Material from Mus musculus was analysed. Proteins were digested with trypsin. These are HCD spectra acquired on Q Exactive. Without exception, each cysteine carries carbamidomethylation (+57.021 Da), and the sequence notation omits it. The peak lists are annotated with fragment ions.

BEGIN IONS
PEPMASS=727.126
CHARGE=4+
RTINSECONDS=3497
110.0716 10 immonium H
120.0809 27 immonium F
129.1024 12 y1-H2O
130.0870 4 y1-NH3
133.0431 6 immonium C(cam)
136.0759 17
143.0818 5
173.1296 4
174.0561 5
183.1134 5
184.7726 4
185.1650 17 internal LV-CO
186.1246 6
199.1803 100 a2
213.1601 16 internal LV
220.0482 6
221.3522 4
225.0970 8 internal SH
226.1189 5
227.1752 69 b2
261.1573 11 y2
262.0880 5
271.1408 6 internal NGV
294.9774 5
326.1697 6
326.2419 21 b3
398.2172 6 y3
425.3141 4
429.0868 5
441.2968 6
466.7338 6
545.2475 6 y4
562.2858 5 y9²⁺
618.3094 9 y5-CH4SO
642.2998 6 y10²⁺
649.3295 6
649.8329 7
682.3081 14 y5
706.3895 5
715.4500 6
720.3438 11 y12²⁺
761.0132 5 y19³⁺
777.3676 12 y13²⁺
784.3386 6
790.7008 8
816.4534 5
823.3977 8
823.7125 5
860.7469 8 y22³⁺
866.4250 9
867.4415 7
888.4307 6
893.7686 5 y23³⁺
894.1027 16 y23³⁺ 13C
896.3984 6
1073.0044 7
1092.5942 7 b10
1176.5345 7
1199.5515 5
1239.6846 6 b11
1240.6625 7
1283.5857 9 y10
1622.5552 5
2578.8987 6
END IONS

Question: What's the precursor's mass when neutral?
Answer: The neutral mass is 2904.475 Da, from (m/z − 1.00728) × 4.

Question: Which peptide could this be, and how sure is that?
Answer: ILVLVSHSQDFLNGVCTNIIHM[+15.9949]HNK
ID confidence: very strong

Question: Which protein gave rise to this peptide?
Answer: ATP-binding cassette sub-family F member 2 (Abcf2, Q99LE6), residues 282 to 306.

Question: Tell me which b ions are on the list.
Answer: b2, b3, b10 and b11.

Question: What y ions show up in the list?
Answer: y2, y3, y4, y5, y9, y10, y12, y13, y19, y22 and y23.